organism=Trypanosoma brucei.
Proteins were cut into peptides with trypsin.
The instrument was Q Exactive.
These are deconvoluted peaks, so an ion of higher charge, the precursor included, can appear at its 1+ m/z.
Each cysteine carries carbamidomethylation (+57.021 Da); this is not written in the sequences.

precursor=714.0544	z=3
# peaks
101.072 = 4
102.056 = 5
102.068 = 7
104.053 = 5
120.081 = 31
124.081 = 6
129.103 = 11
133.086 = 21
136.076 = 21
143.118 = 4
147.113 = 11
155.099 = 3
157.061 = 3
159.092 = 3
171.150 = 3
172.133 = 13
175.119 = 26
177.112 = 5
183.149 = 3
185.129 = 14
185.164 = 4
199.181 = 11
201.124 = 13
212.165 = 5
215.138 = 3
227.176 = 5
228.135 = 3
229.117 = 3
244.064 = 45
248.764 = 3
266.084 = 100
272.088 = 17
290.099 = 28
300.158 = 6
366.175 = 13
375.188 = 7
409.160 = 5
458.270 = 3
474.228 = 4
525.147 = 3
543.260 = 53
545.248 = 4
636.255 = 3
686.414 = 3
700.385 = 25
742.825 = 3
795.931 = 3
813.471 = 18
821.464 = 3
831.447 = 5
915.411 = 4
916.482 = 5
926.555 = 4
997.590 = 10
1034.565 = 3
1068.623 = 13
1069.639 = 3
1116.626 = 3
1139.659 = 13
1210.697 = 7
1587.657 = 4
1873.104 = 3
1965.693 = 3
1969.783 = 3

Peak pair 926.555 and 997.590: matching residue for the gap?
Taking the difference yields 71.035, in agreement with alanine (A), residue mass 71.037.

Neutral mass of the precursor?
2139.141 Da, calculated as (m/z − 1.00728) × 3.

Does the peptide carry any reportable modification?
No reportable modification.

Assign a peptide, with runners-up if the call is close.
- SSDIAALNSAAAAALLAAFVHR 99%

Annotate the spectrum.
| m/z | ion |
|---|---|
| 120.081 | immonium F |
| 290.099 | b3+ |
| 175.119 | y1+ |
| 700.385 | y6+ |
| 813.471 | y7+ |
| 272.088 | b3-H2O+ |
| 1139.659 | y11+ |
| 1068.623 | y10+ |
| 997.590 | y9+ |
| 1210.697 | y12+ |
| 474.228 | b5+ |
| 926.555 | y8+ |
| 545.248 | b6+ |
| 157.061 | b2-H2O+ |

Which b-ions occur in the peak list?
b3, b5 and b6.

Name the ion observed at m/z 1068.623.
The peak at m/z 1068.623 is assigned to y10+, which represents the last 10 residues (AALLAAFVHR), charge 1+.

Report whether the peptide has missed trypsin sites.
No missed sites.

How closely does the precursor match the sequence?
-1.1 ppm, based on a calculated m/z of 714.0552.